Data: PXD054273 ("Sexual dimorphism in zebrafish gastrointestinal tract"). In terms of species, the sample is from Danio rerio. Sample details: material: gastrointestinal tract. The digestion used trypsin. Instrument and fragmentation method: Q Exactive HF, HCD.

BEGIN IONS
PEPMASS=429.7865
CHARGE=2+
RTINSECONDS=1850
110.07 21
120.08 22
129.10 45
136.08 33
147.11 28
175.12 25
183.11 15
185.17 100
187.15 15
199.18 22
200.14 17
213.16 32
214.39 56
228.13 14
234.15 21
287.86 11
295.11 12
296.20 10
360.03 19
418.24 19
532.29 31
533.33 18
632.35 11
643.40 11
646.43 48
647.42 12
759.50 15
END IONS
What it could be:
1. VLLTVVSK - 0.99
Modified residues: none; Formula: C40H75N9O11; Calculated mass: 857.5586 Da; Precursor mass error: -0.2 ppm; Matched intensity: 38%; Bonds covered: 5 of 7; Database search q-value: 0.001; Species: Danio rerio; Measured neutral mass: 857.558 Da
Annotated peaks: 129.10 is y1-H2O, 147.11 is y1, 185.17 is a2, 213.16 is b2, 234.15 is y2, 533.33 is y5, 759.50 is y7